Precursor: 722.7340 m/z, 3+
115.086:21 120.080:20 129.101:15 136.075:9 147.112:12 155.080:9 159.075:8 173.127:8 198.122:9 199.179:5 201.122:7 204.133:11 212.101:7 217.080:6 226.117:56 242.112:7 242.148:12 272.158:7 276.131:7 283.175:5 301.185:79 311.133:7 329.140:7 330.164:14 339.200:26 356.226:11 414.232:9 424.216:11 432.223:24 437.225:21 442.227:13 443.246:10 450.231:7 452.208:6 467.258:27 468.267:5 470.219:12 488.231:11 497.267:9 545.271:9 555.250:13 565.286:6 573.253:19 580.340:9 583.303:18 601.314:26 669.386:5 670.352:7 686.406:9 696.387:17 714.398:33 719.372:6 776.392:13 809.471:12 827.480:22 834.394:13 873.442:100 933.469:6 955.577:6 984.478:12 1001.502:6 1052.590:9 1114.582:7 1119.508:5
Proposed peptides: {"TGLSELILPQLQPGSSIMPGK": "99%"}
Error: +1.7 ppm | Explained intensity: 76% | Bond coverage: 15 of 20 | Neutral mass: 2165.180 Da
What each peak is:
ion	m/z
y1-H2O	129.10
y1	147.11
PG internal	155.08
b2	159.08
LS-CO internal	173.13
PQ-CO internal	198.12
LS internal	201.12
y2	204.13
SE internal	217.08
PQ internal	226.12
PGS internal	242.11
QL internal	242.15
b3	272.16
y3-H2O	283.18
y3	301.19
PGSS internal	329.14
LSE internal	330.16
LPQ internal	339.20
y4	432.22
y9^2	437.23
PGSSI internal	442.23
LSEL internal	443.25
PQLQ internal	467.26
b5-H2O	470.22
b5	488.23
b6-H2O	583.30
b6	601.31
y13^2	670.35
a7	686.41
b7-H2O	696.39
b7	714.40
y7	719.37
y8	776.39
b8-H2O	809.47
b8	827.48
y9	873.44
y10-NH3	984.48
y10	1001.50
b10	1052.59
y11	1114.58

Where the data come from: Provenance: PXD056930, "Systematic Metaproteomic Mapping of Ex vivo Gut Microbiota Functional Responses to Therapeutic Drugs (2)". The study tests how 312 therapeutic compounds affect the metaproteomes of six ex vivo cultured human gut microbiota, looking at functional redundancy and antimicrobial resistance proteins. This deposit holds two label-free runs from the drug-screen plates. Experimental condition: organism: human gut metagenome; material: feces (ex vivo cultured gut microbiota). Proteins were proteolysed with trypsin. Fragment spectra were generated by HCD and measured on Orbitrap Exploris 480.